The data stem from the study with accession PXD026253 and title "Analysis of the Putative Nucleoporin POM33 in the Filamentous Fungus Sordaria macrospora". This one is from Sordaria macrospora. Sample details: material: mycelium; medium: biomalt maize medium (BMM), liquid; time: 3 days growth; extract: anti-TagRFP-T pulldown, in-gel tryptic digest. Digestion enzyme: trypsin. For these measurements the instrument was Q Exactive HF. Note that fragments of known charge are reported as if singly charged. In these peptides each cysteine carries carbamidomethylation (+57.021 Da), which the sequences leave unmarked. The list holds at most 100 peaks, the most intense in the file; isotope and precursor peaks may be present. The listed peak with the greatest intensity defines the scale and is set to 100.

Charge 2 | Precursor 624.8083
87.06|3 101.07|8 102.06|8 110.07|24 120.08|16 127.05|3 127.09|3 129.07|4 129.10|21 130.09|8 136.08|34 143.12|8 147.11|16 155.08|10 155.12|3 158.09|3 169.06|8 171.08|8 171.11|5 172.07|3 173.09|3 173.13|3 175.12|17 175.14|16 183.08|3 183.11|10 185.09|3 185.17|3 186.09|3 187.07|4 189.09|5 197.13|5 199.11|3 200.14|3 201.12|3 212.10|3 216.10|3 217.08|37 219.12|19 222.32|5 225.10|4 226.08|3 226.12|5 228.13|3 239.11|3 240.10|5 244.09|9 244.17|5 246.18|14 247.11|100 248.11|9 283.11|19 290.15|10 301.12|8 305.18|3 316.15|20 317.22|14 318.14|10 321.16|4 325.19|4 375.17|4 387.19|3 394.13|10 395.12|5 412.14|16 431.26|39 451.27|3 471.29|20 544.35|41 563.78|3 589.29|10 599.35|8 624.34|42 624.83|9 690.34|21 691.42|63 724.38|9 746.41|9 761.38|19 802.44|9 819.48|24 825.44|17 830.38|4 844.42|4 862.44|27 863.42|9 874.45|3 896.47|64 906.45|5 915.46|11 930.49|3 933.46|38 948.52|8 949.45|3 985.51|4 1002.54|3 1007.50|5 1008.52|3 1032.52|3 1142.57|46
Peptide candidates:
1) TDVATATGRDEL	99%
Mass error: +2.2 ppm
Explained intensity: 17%
Cleavages seen: 6 of 11
Organism: Sordaria macrospora
Measured neutral mass: 1247.602 Da
Fragment assignments: immonium E = 102.06 | a2 = 189.09 | b2 = 217.08 | b3 = 316.15 | b4 = 387.19 | y5 = 589.29 | y6 = 690.34 | y7 = 761.38 | y8-18 = 844.42 | y8 = 862.44 | y9-18 = 915.46 | y9 = 933.46